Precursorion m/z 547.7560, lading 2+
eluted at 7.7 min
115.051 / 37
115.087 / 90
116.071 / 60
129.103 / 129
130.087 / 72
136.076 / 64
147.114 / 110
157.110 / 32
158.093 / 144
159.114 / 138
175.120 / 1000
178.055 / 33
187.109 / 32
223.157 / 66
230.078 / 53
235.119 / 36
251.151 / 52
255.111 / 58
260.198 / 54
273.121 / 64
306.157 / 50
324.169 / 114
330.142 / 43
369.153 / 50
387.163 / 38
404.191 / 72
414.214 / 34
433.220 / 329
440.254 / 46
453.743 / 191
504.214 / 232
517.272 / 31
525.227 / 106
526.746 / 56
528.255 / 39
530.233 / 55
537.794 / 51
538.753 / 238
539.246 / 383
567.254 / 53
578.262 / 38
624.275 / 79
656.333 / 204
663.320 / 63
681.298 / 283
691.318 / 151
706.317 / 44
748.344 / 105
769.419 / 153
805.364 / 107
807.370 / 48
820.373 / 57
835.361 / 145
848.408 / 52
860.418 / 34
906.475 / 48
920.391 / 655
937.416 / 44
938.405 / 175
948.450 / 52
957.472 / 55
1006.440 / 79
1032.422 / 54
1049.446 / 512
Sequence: NDPQHVNDR (prob. 80%)
Precursor neutral mass: 1093.497 Da
Matched peaks: y1-H2O = 157.110; y1-NH3 = 158.093; y1 = 175.120; b2 = 230.078; y2-NH3 = 273.121; y3-NH3 = 387.163; y3 = 404.191; y7++ = 433.220; p-H2O++ = 538.753; p-NH3++ = 539.246; a6 = 663.320; b6 = 691.318; b7 = 805.364; y7-NH3 = 848.408; b8 = 920.391

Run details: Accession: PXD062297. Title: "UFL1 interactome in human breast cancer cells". The biological material was derived from Homo sapiens. Sample conditions: strain: MDA-MB-231; material: cells; genotype: stable expression of Flag-UFL1; treatment: MG132; anti-Flag pull-down of Flag-UFL1; time: 6 h MG132; extract: anti-Flag immunoprecipitate, in-gel tryptic digest. Peptides were generated by digestion with trypsin. Note that the data were acquired on Q Exactive with HCD fragmentation.